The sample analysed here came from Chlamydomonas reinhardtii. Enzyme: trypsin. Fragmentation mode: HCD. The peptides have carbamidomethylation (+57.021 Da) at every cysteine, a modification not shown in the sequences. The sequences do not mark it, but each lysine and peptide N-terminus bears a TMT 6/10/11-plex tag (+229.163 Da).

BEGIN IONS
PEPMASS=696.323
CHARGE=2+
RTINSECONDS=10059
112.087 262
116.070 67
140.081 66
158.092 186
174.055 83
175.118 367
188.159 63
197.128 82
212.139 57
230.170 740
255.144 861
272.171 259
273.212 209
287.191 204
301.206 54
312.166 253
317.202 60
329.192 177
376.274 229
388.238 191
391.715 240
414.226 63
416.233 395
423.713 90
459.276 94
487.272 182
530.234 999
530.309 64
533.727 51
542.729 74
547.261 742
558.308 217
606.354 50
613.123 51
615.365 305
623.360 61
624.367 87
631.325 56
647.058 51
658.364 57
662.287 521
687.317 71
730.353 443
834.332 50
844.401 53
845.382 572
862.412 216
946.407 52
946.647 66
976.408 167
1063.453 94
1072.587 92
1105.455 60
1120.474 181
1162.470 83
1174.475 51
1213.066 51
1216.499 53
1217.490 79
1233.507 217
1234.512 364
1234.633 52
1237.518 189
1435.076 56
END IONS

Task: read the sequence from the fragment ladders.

Taking the precursor at m/z 696.323 with its charge of 2+, we get a neutral mass of 1390.631 Da.

In the y series, reading runs from the C-terminus and begins at water plus a proton (19.018):
y1 175.118: +156.100 = R
y2 272.171: +97.053 = P
y3 329.192: +57.021 = G
y ion 547.261: +218.069 = maybe A + M(+15.99), or M + S; order not shown
y ion 662.287: +115.026 = D
y ion 834.332: +172.045 = maybe D + G; order not shown
y ion 976.408: +142.076 = a gap consistent with A + A
y ion 1105.455: +129.047 = E
What remains between the final y ion and the whole peptide (MH+)? 286.18 = G with the terminal +229.16

From the N-terminus, the b series, with one proton (1.007) as its origin:
b1 287.191: +286.184 = G with the terminal +229.16
b2 416.233: +129.042 = E
b3 487.272: +71.039 = A
b4 558.308: +71.036 = A
b6 730.353: +172.045 = maybe D + G; order not shown
b7 845.382: +115.029 = D
b ion 1063.453: +218.071 = maybe A + M(+15.99), or M + S; order not shown
b ion 1120.474: +57.021 = G
Subtract the last b ion from the whole peptide (MH+, less water): 253.15 = maybe P + R; order not shown

Partial sequence: GEAA[172.045 Da]D[218.071 Da]GPR.

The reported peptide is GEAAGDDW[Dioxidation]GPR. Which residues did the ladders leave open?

Gap 172.045 -> GD (172.048)
Gap 218.071 -> W[Dioxidation] (218.069)
Peptide mass: 1390.632 Da (calculated).

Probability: 90%
Fragment assignments:
- y4-NH3+, 530.234
- y2-NH3+, 255.144
- y4+, 547.261
- cleaved tag, 230.170
- b7+, 845.382
- y5+, 662.287
- b6+, 730.353
- b2+, 416.233
- y1+, 175.118
- immonium R-NH3, 112.087
- y2+, 272.171
- y3-NH3+, 312.166
- b4+, 558.308
- b1+, 287.191
- a2+, 388.238
- y1-NH3+, 158.092
- b3+, 487.272
- b9+, 1120.474
- y3+, 329.192
- y9+, 976.408
- b8+, 1063.453
- a3+, 459.276
- parent-H2O++, 687.317
- a4+, 530.309
- y10+, 1105.455
- y7+, 834.332